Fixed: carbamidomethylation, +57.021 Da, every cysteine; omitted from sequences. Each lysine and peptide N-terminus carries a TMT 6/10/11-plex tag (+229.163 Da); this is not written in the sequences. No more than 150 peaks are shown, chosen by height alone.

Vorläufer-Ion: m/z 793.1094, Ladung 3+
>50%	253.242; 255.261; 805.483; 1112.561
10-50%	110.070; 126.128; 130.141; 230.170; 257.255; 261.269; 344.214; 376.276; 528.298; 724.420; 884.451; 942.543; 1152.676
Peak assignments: 110.070 (Imm-H), 126.128 (reporter), 130.141 (reporter), 230.170 (whole tag), 344.214 (b_1), 376.276 (y_1), 528.298 (b_3), 724.420 (b_5), 805.483 (y_5), 884.451 (b_6), 942.543 (y_6), 1112.561 (b_8), 1152.676 (y_8)
Assignment: NPSPVCVEIPLHGMQIK
Conf.: 99%
Modified residues: only the fixed ones | Chemical formula: C100[13C]8H179N25[15N]2O28S2 | Monoisotopic mass: 2376.3063 Da | Error: +0.0 ppm | Intensity explained: 73% | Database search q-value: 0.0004 | Source protein: DUF4773 domain-containing protein (MGAL_10B088276, A0A8B6BMP2) | Protein positions: 320-336 | Species: Mytilus galloprovincialis | Order not fixed by the main ion series: P2-S3, P4-V5, V7-E8, P10-L11, G13-I16

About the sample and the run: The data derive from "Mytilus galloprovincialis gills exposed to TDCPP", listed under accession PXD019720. The sample was prepared from Mytilus galloprovincialis. Conditions of this sample: run type: fraction series; material: gills; mixed conditions: control, solvent control (acetone) and TDCPP 10 µg/L at 7 and 28 days; extract: high pH reversed-phase peptide fraction; fraction: fraction 7. Proteins were proteolysed with trypsin. Measured on LTQ Orbitrap Elite.